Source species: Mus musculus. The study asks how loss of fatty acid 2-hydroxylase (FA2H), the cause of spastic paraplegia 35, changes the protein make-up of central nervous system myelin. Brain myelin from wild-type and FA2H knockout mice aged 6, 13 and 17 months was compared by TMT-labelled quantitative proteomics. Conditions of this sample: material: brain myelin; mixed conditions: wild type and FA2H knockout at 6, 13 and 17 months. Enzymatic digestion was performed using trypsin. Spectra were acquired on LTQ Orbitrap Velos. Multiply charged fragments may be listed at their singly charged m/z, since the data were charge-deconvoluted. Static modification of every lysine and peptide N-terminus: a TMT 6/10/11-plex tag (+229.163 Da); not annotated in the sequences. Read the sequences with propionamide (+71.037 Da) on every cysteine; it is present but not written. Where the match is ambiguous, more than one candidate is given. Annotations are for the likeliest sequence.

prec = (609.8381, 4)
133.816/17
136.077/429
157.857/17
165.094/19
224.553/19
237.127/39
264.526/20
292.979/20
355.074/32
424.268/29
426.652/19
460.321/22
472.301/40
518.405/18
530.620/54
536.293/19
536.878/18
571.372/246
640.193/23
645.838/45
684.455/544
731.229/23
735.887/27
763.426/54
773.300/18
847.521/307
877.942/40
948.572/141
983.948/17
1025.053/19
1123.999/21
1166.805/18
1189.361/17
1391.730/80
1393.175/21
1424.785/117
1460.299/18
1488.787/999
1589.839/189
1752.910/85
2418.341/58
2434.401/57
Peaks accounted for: 645.838 is y_11++, 1391.730 is y_12+, 1488.787 is y_13+, 1589.839 is y_14+, 530.620 is y_14+++, 1752.910 is y_15+, 472.301 is b_2+, 571.372 is b_3+, 684.455 is b_4+, 847.521 is b_5+, 948.572 is b_6+, 1424.785 is y_13-CH4SO+, 735.887 is y_13-H2O++, 136.077 is immonium Y
Sequence: IEVLYTPTAM(ox)IRPEPAHPR
Confidence in the match: probable
Alternatives: nothing close
Molecular formula: C107[13C]4H179N28[15N]O30S; Calculated mass: 2435.3198 Da; Error: +1.4 ppm; Backbone bonds with an ion: 7 of 18; Protein's organism: Mus musculus; Order taken from the database: I1-E2, A9-R19